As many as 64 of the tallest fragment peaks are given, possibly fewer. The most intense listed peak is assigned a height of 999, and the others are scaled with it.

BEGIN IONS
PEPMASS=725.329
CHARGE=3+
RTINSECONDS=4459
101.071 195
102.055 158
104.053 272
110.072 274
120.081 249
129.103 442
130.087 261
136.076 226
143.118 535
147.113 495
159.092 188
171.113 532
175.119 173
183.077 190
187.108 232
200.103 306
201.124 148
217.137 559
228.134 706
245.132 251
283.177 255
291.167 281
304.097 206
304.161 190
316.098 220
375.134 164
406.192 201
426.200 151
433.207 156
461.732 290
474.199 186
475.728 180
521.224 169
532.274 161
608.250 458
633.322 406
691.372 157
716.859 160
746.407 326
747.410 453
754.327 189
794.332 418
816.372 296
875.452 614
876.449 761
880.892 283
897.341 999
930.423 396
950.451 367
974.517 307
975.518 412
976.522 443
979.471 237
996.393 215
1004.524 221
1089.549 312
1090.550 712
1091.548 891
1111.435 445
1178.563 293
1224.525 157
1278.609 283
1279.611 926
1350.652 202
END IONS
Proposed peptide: AQQMHTGPVLDVCWSDDGSK
Match probability: 0.99
PTMs: none | Bond coverage: 13 of 19 | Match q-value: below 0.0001 | Neutral mass: 2172.965 Da | Order not fixed by the main ion series: A1-Q2, Q3-G7, G18-S19
Identified fragments:
  147.113 y1+ +K
  291.167 y3+ +GS
  406.192 y4+ +D
  521.224 y5+ +D
  608.250 y6+ +S
  794.332 y7+ +W
  897.341 y8+ +C
  1111.435 y10+ +DV
  1224.525 y11+ +L
  200.103 b2+ +AQ
  754.327 b7+
  426.200 b8++ +P
  950.451 b9+ +V
  475.728 b9++
  532.274 b10++ +L
  1178.563 b11+ +D
  129.103 y1-H2O+
  130.087 y1-NH3+
  183.077 b2-NH3+
  101.071 imm. Q
  104.053 imm. M
  110.072 imm. H
  159.092 imm. W
Probable second peptide in the scan: VAGMDVELTVEER/2 at m/z 724.36, with b2+ 171.113, y1+ 175.119, b3+ 228.134, y2+ 304.161, y3+ 433.207, b5+ 474.199, y5+ 633.322, y6+ 746.407, y7+ 875.452, y8+ 974.517, y9+ 1089.549

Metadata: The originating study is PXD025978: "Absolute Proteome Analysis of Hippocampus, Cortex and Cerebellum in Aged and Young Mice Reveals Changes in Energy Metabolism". Derived from Mus musculus. Experimental condition: strain: C57BL/10J; extract: SDS lysate, MED FASP LysC and trypsin digest. Protease for the digest: trypsin. Data were collected with HCD fragmentation on Q Exactive HF.